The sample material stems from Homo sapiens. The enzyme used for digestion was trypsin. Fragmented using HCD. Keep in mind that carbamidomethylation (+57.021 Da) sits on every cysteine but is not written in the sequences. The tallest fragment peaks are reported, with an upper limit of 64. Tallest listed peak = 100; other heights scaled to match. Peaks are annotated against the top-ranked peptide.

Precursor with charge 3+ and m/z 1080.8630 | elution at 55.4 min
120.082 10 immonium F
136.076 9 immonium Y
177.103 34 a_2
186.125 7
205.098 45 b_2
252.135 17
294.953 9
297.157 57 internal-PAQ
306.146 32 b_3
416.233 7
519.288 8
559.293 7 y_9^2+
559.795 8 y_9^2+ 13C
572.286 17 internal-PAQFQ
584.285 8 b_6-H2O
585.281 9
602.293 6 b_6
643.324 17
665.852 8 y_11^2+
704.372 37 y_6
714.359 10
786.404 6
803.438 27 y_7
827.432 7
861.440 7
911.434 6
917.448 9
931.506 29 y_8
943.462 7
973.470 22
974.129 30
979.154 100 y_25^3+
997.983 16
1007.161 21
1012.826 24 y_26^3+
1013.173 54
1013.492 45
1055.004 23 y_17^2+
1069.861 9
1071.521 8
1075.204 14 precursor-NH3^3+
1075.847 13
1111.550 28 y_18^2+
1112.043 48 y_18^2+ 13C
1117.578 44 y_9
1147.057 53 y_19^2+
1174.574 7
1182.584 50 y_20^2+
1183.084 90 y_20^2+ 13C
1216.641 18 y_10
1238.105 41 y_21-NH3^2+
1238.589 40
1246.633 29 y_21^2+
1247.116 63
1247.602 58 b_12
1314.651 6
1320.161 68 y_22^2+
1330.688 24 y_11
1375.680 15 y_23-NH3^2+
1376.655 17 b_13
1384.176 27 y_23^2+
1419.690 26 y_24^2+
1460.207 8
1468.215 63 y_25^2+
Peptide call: GFTPAQFQAALDEYEELNVWQVNASRTR, probability 99%
Modifications: none | Error: +1.1 ppm | Backbone bonds with an ion: 18 of 27 | Source protein: DNA replication licensing factor MCM7 (MCM7, P33993) | Species: Homo sapiens | Measured neutral mass: 3239.567 Da | Residues the ladder does not order: G1-F2, Y14-L17, N23-R28